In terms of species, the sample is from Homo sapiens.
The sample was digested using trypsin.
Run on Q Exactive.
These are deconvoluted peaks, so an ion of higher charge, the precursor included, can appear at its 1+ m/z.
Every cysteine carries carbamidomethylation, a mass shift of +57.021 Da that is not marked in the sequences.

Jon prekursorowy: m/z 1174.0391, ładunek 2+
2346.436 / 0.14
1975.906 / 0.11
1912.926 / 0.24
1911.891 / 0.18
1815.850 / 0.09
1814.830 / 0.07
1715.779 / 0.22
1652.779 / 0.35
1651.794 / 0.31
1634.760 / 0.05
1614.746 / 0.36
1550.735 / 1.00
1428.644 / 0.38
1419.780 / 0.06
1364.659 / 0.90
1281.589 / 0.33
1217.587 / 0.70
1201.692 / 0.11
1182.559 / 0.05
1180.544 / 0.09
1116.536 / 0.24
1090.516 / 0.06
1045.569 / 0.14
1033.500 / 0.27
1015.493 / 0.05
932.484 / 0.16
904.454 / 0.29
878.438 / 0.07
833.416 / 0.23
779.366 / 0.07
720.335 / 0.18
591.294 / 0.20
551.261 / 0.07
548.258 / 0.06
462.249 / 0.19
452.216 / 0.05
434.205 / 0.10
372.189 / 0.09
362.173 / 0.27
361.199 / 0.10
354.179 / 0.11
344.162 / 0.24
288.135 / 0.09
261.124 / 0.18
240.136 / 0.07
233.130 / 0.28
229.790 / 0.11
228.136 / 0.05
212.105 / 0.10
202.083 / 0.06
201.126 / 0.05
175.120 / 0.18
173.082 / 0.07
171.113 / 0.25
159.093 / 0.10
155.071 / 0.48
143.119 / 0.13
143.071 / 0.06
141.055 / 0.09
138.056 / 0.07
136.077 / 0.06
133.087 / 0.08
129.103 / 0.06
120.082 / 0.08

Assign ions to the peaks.
immonium F 120.082 | immonium Y 136.077 | a2 143.119 | immonium W 159.093 | b2 171.113 | y1 175.120 | b3-H2O 240.136 | int(PYT-H2O) 344.162 | b4-H2O 354.179 | y2 361.199 | int(PYT) 362.173 | b4 372.189 | b5-NH3 452.216 | y3 462.249 | y4 591.294 | y5 720.335 | y6 833.416 | y7 904.454 | y8-H2O 1015.493 | y8 1033.500 | y9-CH4SO 1116.536 | y9 1180.544 | y10-CH4SO 1217.587 | y10 1281.589 | y11-CH4SO 1364.659 | y11 1428.644 | y12-CH4SO 1550.735 | y12 1614.746 | y13-CH4SO 1651.794 | y13 1715.779 | y15-CH4SO 1911.891 | y15 1975.906

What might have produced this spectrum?
1. VASNPYTWFTM(ox)EALEETWR (confidence 0.99)

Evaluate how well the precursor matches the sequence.
With a calculated m/z of 1174.0386, the error comes to +0.4 ppm.